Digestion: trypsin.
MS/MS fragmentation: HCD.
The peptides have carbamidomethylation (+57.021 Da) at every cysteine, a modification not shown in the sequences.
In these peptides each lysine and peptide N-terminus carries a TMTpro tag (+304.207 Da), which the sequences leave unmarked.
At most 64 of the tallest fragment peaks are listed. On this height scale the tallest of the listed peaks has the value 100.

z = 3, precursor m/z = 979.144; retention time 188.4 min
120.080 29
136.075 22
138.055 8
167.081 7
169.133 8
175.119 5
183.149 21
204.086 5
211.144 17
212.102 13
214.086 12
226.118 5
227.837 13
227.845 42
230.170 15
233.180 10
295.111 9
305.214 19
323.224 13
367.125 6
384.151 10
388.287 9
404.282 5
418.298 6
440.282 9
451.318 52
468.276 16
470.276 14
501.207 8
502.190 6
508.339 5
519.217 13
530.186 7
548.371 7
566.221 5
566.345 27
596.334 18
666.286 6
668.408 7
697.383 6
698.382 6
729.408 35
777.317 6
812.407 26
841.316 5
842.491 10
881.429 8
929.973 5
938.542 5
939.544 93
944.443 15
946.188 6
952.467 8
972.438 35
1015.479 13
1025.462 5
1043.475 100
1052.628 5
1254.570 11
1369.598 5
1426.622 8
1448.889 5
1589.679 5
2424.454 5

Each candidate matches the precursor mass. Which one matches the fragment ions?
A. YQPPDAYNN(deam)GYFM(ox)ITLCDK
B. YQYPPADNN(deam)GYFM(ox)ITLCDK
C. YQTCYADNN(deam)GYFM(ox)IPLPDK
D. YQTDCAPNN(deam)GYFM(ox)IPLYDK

D
A count of matched b and y ions gives 4 for A, 4 for B, 5 for C and 17 for D.

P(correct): 0.98
Peak identities: 451.318 = y1, 566.345 = y2, 729.408 = y3, 842.491 = y4, 939.544 = y5, 470.276 = y5(2+), 1052.628 = y6, 468.276 = b1, 596.334 = b2, 697.383 = b3, 812.407 = b4, 972.438 = b5, 1043.475 = b6, 1254.570 = b8, 1369.598 = b9, 1426.622 = b10, 1589.679 = b11, 1025.462 = b6-H2O, 440.282 = a1, 944.443 = a5, 1015.479 = a6, 183.149 = int. IP-CO, 211.144 = int. IP, 212.102 = int. PN, 295.111 = int. FM(ox), 384.151 = int. PNN(deam)G, 120.080 = Imm-F, 136.075 = Imm-Y, 305.214 = tag ion